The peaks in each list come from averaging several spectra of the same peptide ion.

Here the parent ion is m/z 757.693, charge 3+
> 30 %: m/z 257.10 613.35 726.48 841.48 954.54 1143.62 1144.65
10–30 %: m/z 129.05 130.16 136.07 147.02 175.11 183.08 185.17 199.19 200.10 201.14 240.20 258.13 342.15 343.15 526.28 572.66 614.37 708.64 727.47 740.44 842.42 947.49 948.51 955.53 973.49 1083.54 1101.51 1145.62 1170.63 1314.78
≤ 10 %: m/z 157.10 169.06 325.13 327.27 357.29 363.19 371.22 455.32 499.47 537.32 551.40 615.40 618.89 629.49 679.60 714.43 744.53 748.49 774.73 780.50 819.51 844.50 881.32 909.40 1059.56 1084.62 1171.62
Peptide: KPGLEM[Oxidation]ATEQSELDLSYGMR
Est. probability: 99%
Modified residues: oxidation on M6
Molecular formula: C95H155N25O35S2
Monoisotopic mass: 2270.0559 Da
Backbone bonds with an ion: 11 of 19
Residues the ladder does not order: K1-T8, G18-M19
Ion assignments:
175.11,y1
363.19,y3
526.28,y4
613.35,y5
726.48,y6
841.48,y7
954.54,y8
1083.54,y9
1170.63,y10
714.43,y12^2
844.50,b8
973.49,b9
1101.51,b10
551.40,b10^2
157.10,y1-H2O
136.07,imm Y
614.37,y5 iso1
727.47,y6 iso1
842.42,y7 iso1
1084.62,y9 iso1
1171.62,y10 iso1

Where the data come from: The material is from Zea mays. Fragmented using HCD. Low-resolution MS/MS; allow 0.5 m/z on fragment masses.